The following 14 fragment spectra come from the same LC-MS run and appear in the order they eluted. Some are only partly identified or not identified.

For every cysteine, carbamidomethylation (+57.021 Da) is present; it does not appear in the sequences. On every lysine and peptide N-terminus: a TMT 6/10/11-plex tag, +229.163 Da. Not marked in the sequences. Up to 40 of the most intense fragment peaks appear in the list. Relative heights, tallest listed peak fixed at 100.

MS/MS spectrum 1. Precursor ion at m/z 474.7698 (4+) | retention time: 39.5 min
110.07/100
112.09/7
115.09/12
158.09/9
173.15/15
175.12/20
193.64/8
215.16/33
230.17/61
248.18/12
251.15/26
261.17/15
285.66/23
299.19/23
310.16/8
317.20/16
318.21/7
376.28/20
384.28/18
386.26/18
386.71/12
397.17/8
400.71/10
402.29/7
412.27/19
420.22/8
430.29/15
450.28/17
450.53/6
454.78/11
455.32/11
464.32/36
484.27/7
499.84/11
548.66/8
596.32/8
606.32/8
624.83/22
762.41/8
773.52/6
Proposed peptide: RDS(+79.97)TEAPKPK
Posterior probability: 0.95
Precursor error: +0.8 ppm
Identified fragments:
376.28: y1 +K
464.32: y4^2 +PKP
499.84: y5^2 +A
193.64: b1^2 +R
251.15: b2^2 +D
455.32: y2-H2O
484.27: b2-NH3
285.66: b3-H3PO4^2
400.71: b5-H3PO4^2
450.28: prec-H3PO4^4
112.09: imm(R-NH3)
230.17: cleaved tag
450.53: prec-H3PO4^4 M+1

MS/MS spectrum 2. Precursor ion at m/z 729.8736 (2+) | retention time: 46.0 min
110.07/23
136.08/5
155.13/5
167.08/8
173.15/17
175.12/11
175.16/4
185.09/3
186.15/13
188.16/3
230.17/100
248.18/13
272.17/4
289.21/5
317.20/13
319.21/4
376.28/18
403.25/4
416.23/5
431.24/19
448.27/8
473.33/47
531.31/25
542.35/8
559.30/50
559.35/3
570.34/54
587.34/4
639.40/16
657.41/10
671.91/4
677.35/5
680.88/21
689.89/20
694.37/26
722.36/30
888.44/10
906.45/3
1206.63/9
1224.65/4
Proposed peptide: SNQYPS(+79.97)PK
Posterior probability: 0.99
Precursor error: +0.3 ppm
Identified fragments:
376.28: y1 +K
473.33: y2 +P
317.20: b1 +S
431.24: b2 +N
559.30: b3 +Q
722.36: b4 +Y
542.35: y3-H3PO4
639.40: y4-H3PO4
888.44: b6-H3PO4
289.21: a1
403.25: a2
531.31: a3
694.37: a4
680.88: prec-H3PO4^2
136.08: imm(Y)
230.17: cleaved tag

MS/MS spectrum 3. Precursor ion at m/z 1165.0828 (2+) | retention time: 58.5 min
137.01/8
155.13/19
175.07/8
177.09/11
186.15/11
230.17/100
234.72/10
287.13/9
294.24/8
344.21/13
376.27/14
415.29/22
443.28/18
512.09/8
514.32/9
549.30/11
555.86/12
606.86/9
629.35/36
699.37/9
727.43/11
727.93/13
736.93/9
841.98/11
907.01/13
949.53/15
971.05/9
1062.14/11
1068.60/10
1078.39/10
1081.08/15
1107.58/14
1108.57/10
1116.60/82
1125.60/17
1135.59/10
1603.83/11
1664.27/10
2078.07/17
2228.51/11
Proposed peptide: GGVADS(+79.97)RELKPMASGASSA
Posterior probability: 0.85
Precursor error: -1.7 ppm
Identified fragments:
177.09: y2 +SA
1135.59: y10
344.21: b2 +GG
443.28: b3 +V
514.32: b4 +A
629.35: b5 +D
727.43: b10-H3PO4^2
415.29: a3
230.17: cleaved tag
727.93: b10-H3PO4^2 M+1

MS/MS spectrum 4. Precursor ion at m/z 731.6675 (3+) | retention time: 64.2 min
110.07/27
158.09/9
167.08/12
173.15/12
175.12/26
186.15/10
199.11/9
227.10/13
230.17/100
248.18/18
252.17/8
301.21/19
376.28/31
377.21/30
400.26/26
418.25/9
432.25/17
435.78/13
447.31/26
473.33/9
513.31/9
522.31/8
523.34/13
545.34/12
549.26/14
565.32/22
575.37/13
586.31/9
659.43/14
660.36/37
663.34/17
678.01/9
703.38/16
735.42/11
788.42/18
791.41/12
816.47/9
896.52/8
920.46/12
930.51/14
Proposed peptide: AMLDQLM(+15.99)GTS(+79.97)RDGDTTR
Posterior probability: 0.60
Other contenders: AMLDQLM(+15.99)GT(+79.97)SRDGDTTR, 0.35
These differ only in where the modification sits.
Identified fragments (top candidate):
175.12: y1 +R
377.21: y3 +TT
549.26: y5 +GD
301.21: b1 +A
432.25: b2 +M
545.34: b3 +L
660.36: b4 +D
788.42: b5 +Q
158.09: y1-NH3
230.17: cleaved tag

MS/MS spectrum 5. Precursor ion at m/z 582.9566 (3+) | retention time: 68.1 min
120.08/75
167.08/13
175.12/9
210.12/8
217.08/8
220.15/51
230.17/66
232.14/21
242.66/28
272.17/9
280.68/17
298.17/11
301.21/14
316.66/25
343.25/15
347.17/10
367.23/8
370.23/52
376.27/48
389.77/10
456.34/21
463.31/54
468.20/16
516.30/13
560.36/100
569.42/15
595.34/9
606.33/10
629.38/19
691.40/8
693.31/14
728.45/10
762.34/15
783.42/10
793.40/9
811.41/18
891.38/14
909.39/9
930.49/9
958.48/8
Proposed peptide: AS(+79.97)PQSEFMPSK
Posterior probability: 0.99
Precursor error: +0.8 ppm
Identified fragments:
376.27: y1 +K
463.31: y2 +S
560.36: y3 +P
280.68: y3^2
691.40: y4 +M
301.21: b1 +A
468.20: b2 +S(+79.97)
693.31: b4 +PQ
909.39: b6 +SE
272.17: y3-NH3^2
370.23: b2-H3PO4
595.34: b4-H3PO4
762.34: b5-H2O
811.41: b6-H3PO4
891.38: b6-H2O
958.48: b7-H3PO4
217.08: SE internal
120.08: imm(F)
230.17: cleaved tag

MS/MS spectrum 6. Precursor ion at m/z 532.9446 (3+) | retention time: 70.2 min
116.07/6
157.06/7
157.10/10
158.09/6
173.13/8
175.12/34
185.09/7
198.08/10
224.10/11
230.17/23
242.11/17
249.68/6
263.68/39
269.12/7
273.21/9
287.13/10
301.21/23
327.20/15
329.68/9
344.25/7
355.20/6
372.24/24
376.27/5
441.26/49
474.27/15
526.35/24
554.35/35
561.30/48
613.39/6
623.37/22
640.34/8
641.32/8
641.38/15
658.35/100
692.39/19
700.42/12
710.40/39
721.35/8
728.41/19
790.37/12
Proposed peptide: AAS(+79.97)LSSIPSGIER
Posterior probability: 0.98
Precursor error: -0.2 ppm
Identified fragments:
175.12: y1 +R
474.27: y4 +GIE
561.30: y5 +S
658.35: y6 +P
329.68: y6^2
301.21: b1 +A
372.24: b2 +A
158.09: y1-NH3
287.13: y2-NH3
640.34: y6-H2O
641.32: y6-NH3
441.26: b3-H3PO4
554.35: b4-H3PO4
641.38: b5-H3PO4
721.35: b5-H2O
728.41: b6-H3PO4
273.21: a1
344.25: a2
157.10: PS-CO internal
185.09: PS internal
224.10: PSG-H2O internal
242.11: PSG internal
355.20: IPSG internal
230.17: cleaved tag

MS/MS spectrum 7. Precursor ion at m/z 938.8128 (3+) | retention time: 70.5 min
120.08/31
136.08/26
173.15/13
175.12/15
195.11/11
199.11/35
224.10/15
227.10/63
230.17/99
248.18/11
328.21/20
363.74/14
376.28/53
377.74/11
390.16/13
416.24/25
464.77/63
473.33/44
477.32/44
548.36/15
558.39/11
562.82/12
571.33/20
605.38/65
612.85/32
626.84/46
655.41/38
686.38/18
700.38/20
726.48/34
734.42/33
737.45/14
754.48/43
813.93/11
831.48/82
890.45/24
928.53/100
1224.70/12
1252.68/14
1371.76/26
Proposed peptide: RTVS(+79.97)VPSEGQFPEYPPEGATK
Posterior probability: 0.85
Other contenders: RT(+79.97)VSVPSEGQFPEYPPEGATK, 0.15
These differ only in where the modification sits.
Precursor error: +4.4 ppm
Identified fragments (top candidate):
376.28: y1 +K
477.32: y2 +T
548.36: y3 +A
605.38: y4 +G
734.42: y5 +E
831.48: y6 +P
416.24: y6^2
928.53: y7 +P
464.77: y7^2
655.41: b4-H3PO4
328.21: b4-H3PO4^2
754.48: b5-H3PO4
377.74: b5-H3PO4^2
562.82: b9-H3PO4^2
1252.68: b10-H3PO4
626.84: b10-H3PO4^2
700.38: b11-H3PO4^2
558.39: a3
195.11: PP internal
199.11: PE-CO internal
227.10: PE internal
390.16: PEY internal
120.08: imm(F)
136.08: imm(Y)
230.17: cleaved tag

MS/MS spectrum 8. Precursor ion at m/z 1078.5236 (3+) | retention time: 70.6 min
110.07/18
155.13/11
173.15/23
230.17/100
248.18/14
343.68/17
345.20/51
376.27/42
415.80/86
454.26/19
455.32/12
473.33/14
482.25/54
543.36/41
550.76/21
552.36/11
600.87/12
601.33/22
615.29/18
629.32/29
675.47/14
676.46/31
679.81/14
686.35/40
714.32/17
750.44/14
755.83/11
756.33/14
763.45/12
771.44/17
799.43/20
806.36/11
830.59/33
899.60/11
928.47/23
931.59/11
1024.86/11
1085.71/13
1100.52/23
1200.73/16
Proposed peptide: DHFGLEGDEESTM(+15.99)LEDSVS(+79.97)PKK
Posterior probability: 0.95
Precursor error: +1.1 ppm
Identified fragments:
376.27: y1 +K
830.59: y3 +PK
415.80: y3^2
345.20: b1 +D
482.25: b2 +H
629.32: b3 +F
686.35: b4 +G
343.68: b4^2
799.43: b5 +L
928.47: b6 +E
1100.52: b8 +GD
550.76: b8^2
615.29: b9^2 +E
679.81: b10^2 +E
899.60: y4-H3PO4
1085.71: y6-H3PO4
543.36: y6-H3PO4^2
1200.73: y7-H3PO4
600.87: y7-H3PO4^2
714.32: b11-H2O^2
454.26: a2
601.33: a3
771.44: a5
455.32: PK internal
110.07: imm(H)
230.17: cleaved tag

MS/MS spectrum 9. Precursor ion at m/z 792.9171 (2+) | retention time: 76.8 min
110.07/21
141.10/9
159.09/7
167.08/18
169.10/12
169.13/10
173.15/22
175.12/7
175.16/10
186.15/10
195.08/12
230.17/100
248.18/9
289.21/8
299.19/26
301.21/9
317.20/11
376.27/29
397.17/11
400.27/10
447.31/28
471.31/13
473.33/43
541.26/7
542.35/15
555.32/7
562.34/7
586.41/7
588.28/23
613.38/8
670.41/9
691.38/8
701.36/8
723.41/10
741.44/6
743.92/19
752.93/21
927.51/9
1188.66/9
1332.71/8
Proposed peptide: S(+79.97)PSSLLEDAK
Posterior probability: 0.98
Precursor error: -1.1 ppm
Identified fragments:
376.27: y1 +K
447.31: y2 +A
562.34: y3 +D
691.38: y4 +E
1188.66: y9
397.17: b1 +S(+79.97)
230.17: cleaved tag

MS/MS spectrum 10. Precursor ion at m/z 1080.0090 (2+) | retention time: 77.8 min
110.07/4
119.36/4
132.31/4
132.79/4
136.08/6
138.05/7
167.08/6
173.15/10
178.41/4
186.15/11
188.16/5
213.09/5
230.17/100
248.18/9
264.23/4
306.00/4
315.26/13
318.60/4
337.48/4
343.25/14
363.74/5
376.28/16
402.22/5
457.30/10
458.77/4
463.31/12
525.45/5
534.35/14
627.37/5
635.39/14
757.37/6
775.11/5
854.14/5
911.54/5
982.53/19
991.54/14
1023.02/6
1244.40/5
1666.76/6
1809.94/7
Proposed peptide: INS(+79.97)DDS(+79.97)NLYLTASK
Posterior probability: 0.95
Precursor error: +1.5 ppm
Identified fragments:
376.28: y1 +K
463.31: y2 +S
534.35: y3 +A
635.39: y4 +T
911.54: y6 +YL
343.25: b1 +I
457.30: b2 +N
315.26: a1
136.08: imm(Y)
230.17: cleaved tag

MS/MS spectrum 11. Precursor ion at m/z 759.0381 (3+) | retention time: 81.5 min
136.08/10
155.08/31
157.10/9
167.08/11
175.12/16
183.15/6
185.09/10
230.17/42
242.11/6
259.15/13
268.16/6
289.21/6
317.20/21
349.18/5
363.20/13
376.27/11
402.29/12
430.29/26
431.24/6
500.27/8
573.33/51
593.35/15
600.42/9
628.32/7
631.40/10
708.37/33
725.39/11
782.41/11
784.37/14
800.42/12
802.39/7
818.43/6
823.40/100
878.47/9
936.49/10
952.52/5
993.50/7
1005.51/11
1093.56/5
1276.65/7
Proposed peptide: SIYDDISS(+79.97)PGLGSTPLTSR
Posterior probability: 0.60
Other contenders: SIYDDIS(+79.97)SPGLGSTPLTSR, 0.25; SIYDDISSPGLGST(+79.97)PLTSR, 0.10
These differ only in where the modification sits.
Identified fragments (top candidate):
175.12: y1 +R
363.20: y3 +TS
573.33: y5 +PL
818.43: y8 +GST
784.37: y15^2
317.20: b1 +S
430.29: b2 +I
593.35: b3 +Y
708.37: b4 +D
823.40: b5 +D
936.49: b6 +I
800.42: y8-H2O
1005.51: b7-H2O
289.21: a1
402.29: a2
155.08: PG internal
268.16: PGL internal
136.08: imm(Y)
230.17: cleaved tag

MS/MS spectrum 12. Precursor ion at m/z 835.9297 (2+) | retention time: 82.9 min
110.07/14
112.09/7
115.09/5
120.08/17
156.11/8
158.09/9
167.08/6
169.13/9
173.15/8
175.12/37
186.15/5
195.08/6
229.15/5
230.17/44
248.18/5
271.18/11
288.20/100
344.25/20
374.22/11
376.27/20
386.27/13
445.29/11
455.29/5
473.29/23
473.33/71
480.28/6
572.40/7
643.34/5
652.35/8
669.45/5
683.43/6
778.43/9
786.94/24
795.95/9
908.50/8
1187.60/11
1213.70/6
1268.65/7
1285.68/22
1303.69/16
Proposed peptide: RS(+79.97)LESCLLDLR
Posterior probability: 0.65
Other contenders: RSLES(+79.97)CLLDLR, 0.30
These differ only in where the modification sits.
Identified fragments (top candidate):
175.12: y1 +R
288.20: y2 +L
386.27: b1 +R
1268.65: b8
158.09: y1-NH3
271.18: y2-NH3
1187.60: y10-H3PO4
455.29: b2-H3PO4
1285.68: b9-H3PO4
643.34: b9-H3PO4^2
786.94: prec-H3PO4^2
112.09: imm(R-NH3)
230.17: cleaved tag

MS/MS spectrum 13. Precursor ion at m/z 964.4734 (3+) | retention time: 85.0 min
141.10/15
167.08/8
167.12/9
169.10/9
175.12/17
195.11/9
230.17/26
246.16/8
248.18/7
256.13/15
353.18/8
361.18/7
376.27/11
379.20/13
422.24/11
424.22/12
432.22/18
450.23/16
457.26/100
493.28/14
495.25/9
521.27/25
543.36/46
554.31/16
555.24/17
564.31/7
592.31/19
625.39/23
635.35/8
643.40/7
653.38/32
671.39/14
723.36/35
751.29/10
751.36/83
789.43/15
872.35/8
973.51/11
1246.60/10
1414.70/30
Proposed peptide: SGT(+79.97)PVPPPSAAAAPASGEM(+15.99)TMDALLAR
Posterior probability: 0.75
Other contenders: S(+79.97)GTPVPPPSAAAAPASGEM(+15.99)TMDALLAR, 0.15
These differ only in where the modification sits.
Identified fragments (top candidate):
175.12: y1 +R
246.16: y2 +A
543.36: y5 +ALL
789.43: y7 +MD
555.24: b3 +SGT(+79.97)
751.36: b5 +PV
973.51: y9-CH4SO
1246.60: y12-CH4SO
1414.70: y14-CH4SO
457.26: b3-H3PO4
554.31: b4-H3PO4
653.38: b5-H3PO4
723.36: a5
141.10: AP-CO internal
167.12: PP-CO internal
169.10: AP internal
195.11: PP internal
256.13: PSA internal
353.18: PPSA internal
379.20: PPPS internal
424.22: PPSAA internal
450.23: PPPSA internal
495.25: PPSAAA internal
521.27: PPPSAA internal
230.17: cleaved tag

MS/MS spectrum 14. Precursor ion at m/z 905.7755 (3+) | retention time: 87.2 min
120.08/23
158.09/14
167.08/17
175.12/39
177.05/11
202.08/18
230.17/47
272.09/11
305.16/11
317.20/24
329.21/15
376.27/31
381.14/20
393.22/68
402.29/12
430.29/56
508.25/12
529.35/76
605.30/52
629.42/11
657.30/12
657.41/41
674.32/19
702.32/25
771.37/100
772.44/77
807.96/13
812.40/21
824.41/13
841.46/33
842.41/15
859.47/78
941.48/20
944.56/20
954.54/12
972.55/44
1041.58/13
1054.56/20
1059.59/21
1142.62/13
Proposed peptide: SLVQDSLSTNSSDLVAPS(+79.97)PDAFR
Posterior probability: 0.99
Precursor error: +1.6 ppm
Identified fragments:
175.12: y1 +R
393.22: y3 +AF
508.25: y4 +D
605.30: y5 +P
317.20: b1 +S
430.29: b2 +L
529.35: b3 +V
657.41: b4 +Q
772.44: b5 +D
859.47: b6 +S
972.55: b7 +L
1059.59: b8 +S
158.09: y1-NH3
305.16: y2-NH3
674.32: y6-H3PO4
771.37: y7-H3PO4
842.41: y8-H3PO4
941.48: y9-H3PO4
1054.56: y10-H3PO4
841.46: b6-H2O
954.54: b7-H2O
1041.58: b8-H2O
1142.62: b9-H2O
402.29: a2
629.42: a4
944.56: a7
202.08: NS internal
120.08: imm(F)
230.17: cleaved tag

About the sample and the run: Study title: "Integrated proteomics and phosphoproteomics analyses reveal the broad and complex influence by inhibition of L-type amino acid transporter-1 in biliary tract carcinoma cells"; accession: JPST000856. Organism: Homo sapiens. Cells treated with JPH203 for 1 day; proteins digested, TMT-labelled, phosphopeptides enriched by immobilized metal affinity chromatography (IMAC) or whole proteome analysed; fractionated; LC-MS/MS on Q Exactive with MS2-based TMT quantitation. Conditions of this sample: strain: HuCCT1; material: biliary tract cancer cells; extract: IMAC phosphopeptide enrichment. Digestion: trypsin. The instrument in this experiment was Q Exactive.